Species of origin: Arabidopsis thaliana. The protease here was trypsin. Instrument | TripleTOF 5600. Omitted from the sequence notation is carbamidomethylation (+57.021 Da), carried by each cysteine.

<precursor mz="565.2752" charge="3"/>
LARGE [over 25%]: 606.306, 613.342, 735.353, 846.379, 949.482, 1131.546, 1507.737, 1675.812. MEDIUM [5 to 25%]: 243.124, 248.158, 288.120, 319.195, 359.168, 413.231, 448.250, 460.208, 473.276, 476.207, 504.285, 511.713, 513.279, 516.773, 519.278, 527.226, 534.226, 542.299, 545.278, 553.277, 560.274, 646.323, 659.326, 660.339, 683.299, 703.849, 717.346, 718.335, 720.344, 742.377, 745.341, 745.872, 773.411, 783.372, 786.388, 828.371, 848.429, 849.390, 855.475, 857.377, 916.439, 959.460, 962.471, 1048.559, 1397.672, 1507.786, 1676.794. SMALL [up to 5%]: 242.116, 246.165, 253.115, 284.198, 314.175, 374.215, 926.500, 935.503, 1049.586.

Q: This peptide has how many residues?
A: A total of 16 residues.

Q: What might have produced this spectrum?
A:
1. DATDDKVTIESAEATK, confident, 99%

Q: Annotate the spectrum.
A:
y14 1507.74
y7 735.35
y6 606.31
y9 949.48
b8 846.38
y7-H2O 717.35
b8-H2O 828.37
y13^2+ 703.85
y5 519.28
b7 745.34
y8 848.43
y10 1048.56
y3 319.20
b9 959.46
y7-H2O^2+ 359.17
y2 248.16
y14-NH3^2+ 745.87
b3 288.12

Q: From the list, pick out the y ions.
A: y2, y3, y5, y6, y7, y8, y9, y10, y13 and y14.